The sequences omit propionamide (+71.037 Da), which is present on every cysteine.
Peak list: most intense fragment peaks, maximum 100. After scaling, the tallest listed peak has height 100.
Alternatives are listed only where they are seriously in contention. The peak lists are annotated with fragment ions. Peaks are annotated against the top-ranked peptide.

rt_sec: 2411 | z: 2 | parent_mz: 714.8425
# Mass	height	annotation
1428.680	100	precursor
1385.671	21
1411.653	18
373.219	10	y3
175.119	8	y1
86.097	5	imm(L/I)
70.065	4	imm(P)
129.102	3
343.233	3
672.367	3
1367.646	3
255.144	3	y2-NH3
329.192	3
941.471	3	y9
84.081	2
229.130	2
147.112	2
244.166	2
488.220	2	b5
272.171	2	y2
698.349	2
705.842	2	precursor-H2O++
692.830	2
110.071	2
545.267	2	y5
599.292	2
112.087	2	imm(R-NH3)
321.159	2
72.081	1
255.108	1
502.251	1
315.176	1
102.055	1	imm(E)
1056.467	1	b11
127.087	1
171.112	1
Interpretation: [Carbamyl]-GSGSRPGIEGDTPR (very weak)
Precursor neutral mass: 1427.670 Da

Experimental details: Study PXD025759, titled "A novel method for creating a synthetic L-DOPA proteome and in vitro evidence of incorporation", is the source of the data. In terms of species, the sample is from Homo sapiens. Sample conditions: strain: SH-SY5Y; material: cell lysate tryptic digest (pooled, untreated cells); treatment: none (unconverted control digest); dose: none. The digestion used trypsin. Measurements were performed with Q Exactive as the instrument.